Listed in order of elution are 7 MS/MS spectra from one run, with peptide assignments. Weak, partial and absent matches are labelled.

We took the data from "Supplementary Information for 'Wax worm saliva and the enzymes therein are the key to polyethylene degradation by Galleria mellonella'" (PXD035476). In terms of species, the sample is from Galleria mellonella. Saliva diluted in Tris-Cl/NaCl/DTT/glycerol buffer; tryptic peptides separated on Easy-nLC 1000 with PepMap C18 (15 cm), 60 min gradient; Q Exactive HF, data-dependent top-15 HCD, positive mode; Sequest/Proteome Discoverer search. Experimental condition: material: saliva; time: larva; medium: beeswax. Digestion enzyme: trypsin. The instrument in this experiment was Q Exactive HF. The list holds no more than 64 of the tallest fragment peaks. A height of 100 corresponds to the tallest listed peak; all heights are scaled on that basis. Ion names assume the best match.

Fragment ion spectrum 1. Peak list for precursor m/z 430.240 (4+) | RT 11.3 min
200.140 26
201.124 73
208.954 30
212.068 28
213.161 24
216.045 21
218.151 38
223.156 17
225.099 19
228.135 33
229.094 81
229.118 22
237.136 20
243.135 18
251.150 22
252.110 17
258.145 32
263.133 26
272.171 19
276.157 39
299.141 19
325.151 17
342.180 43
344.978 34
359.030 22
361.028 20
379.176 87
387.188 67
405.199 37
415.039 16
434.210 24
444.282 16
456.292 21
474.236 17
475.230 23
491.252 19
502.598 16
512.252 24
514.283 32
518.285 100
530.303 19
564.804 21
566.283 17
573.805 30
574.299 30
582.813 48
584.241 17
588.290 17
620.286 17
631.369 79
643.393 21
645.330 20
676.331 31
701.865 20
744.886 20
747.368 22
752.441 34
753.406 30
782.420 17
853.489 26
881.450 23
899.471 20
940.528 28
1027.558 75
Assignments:
218.151: y2
752.441: y7
853.489: y8
940.528: y9
1027.558: y10
514.283: y10²⁺
582.813: y11²⁺
753.406: y14²⁺
502.598: y14³⁺
213.161: b2
200.140: y2-H2O
201.124: y2-NH3
573.805: y11-H2O²⁺
574.299: y11-NH3²⁺
744.886: y14-NH3²⁺
342.180: internal-INN
What it could be: {"VINNLHSSTGGH[Carbamidomethyl]LIAK": "35%"}

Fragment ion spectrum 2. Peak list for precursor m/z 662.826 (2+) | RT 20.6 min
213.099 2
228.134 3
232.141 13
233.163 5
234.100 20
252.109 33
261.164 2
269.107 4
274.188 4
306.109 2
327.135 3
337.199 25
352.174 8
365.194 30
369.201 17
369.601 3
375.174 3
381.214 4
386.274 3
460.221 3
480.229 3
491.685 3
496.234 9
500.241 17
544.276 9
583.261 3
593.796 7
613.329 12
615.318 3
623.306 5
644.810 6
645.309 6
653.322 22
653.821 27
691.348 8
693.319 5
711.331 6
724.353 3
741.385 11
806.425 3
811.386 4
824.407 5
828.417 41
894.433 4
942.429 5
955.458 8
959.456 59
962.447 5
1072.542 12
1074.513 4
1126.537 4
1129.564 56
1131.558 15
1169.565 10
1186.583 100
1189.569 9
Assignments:
232.141: y2
369.201: y3
500.241: y4
613.329: y5
741.385: y6
828.417: y7
959.456: y8
480.229: y8²⁺
1072.542: y9
1129.564: y10
1186.583: y11
593.796: y11²⁺
252.109: b3
365.194: b4
496.234: b5
583.261: b6
711.331: b7
824.407: b8
955.458: b9
352.174: y3-NH3
724.353: y6-NH3
811.386: y7-NH3
942.429: y8-NH3
1169.565: y11-NH3
234.100: b3-H2O
693.319: b7-H2O
337.199: a4
653.322: parent-H2O²⁺
228.134: internal-GGI
269.107: internal-MH
460.221: internal-IMSQ
653.821: parent-H2O²⁺+i
What it could be: {"HGGIMSQIMHGR via the M+1 peak": "99%"}
Elemental formula: C54H90N20O15S2
Explained intensity: 84%
Stretches of unproven order: G11-R12

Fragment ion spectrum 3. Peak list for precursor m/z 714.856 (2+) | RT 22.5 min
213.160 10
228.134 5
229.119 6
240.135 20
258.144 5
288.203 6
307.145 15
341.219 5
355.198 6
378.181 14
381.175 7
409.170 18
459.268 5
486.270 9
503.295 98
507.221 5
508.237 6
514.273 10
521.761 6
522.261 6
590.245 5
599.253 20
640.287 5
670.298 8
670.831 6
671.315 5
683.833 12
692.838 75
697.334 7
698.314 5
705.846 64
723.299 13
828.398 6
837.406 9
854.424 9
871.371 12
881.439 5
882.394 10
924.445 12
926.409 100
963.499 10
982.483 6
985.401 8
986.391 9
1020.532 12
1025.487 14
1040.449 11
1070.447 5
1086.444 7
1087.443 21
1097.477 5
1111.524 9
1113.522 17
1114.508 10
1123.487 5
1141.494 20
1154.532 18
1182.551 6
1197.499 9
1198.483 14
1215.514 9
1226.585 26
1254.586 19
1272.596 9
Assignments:
288.203: y2
503.295: y4
1020.532: y9
258.144: b3
409.170: b4
926.409: b9
1040.449: b10
1141.494: b11
1254.586: b12
486.270: y4-NH3
1154.532: y10-NH3
240.135: b3-H2O
1123.487: b11-H2O
381.175: a4
1226.585: a12
705.846: parent-H2O²⁺
229.119: internal-ID
What it could be: {"GTVETSTIDNTIR + a sodium ion in place of a proton (+21.982 Da) (site open)": "90%"}

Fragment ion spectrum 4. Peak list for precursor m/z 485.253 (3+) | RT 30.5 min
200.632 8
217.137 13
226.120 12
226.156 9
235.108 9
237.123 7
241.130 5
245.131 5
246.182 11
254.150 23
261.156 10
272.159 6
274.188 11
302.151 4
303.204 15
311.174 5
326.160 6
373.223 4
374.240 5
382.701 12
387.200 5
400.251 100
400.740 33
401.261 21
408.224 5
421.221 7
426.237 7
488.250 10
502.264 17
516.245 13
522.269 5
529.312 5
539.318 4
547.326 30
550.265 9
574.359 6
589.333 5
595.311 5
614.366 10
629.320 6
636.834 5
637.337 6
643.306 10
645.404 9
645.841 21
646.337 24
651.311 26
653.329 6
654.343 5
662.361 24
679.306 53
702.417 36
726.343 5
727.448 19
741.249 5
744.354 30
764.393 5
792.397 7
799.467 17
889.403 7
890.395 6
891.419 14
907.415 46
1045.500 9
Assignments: none
What it could be: unidentified

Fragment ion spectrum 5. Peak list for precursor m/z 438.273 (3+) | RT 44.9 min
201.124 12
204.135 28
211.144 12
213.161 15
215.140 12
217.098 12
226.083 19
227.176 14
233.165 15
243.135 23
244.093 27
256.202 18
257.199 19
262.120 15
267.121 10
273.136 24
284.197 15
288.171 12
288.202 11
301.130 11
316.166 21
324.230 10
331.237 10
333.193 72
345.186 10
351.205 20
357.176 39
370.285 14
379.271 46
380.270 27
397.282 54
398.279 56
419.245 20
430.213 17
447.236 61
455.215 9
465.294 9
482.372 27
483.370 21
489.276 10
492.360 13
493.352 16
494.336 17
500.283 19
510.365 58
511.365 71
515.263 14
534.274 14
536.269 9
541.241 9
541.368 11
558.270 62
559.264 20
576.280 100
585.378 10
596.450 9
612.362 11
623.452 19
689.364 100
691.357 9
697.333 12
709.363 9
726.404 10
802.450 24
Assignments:
333.193: y2
447.236: y3
576.280: y4
689.364: y5
345.186: y5²⁺
802.450: y6
398.279: b3
511.365: b4
316.166: y2-NH3
430.213: y3-NH3
558.270: y4-H2O
380.270: b3-H2O
493.352: b4-H2O
494.336: b4-NH3
257.199: a2
370.285: a3
483.370: a4
213.161: internal-VL
215.140: internal-LE-CO
226.083: internal-EN-H2O
227.176: internal-LL
243.135: internal-LE
244.093: internal-EN
273.136: internal-NW-CO
301.130: internal-NW
357.176: internal-LEN
What it could be: {"[Carbamidomethyl]-KVLLLLENWK": "60%", "K[Carbamidomethyl]VLLLLENWK": "15%"}
The peaks do not settle the modification site.

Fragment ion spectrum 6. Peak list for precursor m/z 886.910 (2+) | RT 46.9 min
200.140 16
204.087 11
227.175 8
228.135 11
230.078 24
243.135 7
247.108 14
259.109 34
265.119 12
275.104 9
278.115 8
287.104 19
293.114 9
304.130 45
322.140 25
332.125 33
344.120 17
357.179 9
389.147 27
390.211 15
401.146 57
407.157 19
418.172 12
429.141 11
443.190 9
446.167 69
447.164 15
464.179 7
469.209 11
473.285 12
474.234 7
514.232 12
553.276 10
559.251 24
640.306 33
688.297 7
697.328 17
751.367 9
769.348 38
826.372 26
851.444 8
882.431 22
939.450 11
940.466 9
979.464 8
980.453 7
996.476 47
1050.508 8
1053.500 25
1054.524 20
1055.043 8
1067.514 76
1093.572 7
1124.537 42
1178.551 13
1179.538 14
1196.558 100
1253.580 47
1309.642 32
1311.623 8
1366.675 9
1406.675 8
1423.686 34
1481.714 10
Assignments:
390.211: y3
553.276: y4
640.306: y5
769.348: y6
882.431: y7
996.476: y8
1067.514: y9
1196.558: y10
1309.642: y11
1423.686: y12
464.179: b3
1178.551: y10-H2O
1179.538: y10-NH3
332.125: b2-H2O
446.167: b3-H2O
559.251: b4-H2O
688.297: b5-H2O
322.140: a2
200.140: internal-NI-CO
228.135: internal-NI
243.135: internal-IE
247.108: internal-YT-H2O
265.119: internal-YT
278.115: internal-YN
357.179: internal-NIE
What it could be: {"E[Carbamidomethyl]YNIEANIESYTNR": "65%", "[Carbamidomethyl]-EYNIEANIESYTNR": "5%"}
The peaks do not settle the modification site.

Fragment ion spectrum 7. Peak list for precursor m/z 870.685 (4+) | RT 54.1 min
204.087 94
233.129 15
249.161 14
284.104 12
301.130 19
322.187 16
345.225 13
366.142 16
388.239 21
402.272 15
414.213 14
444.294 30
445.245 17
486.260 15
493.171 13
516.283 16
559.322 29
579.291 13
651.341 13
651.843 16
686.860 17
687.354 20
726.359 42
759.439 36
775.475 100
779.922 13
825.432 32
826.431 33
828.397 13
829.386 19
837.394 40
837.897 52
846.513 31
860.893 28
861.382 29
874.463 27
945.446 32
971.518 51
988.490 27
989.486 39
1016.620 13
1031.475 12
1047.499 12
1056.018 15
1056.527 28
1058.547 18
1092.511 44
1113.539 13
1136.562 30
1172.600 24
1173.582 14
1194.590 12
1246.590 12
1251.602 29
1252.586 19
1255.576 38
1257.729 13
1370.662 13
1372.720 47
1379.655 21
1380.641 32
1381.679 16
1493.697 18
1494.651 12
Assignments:
345.225: y3
444.294: y4
559.322: y5
759.439: y7
874.463: y8
971.518: y9
486.260: y9²⁺
1058.547: y10
1172.600: y11
1372.720: y13
686.860: y13²⁺
1056.018: y20²⁺
945.446: b8
1092.511: b9
1255.576: b10
1047.499: y20-NH3²⁺
726.359: b12-H2O²⁺
1056.527: y20²⁺+i
What it could be: {"IRDM[Oxidation]IDQGFYITNTGEHVSINSPDSIDVLGR via the M+1 peak": "75%", "IRDM[Oxidation]IDQGFYITN[Deamidated]TGEHVSINSPDSIDVLGR": "10%"}
The extra dalton could be deamidation or an isotope peak.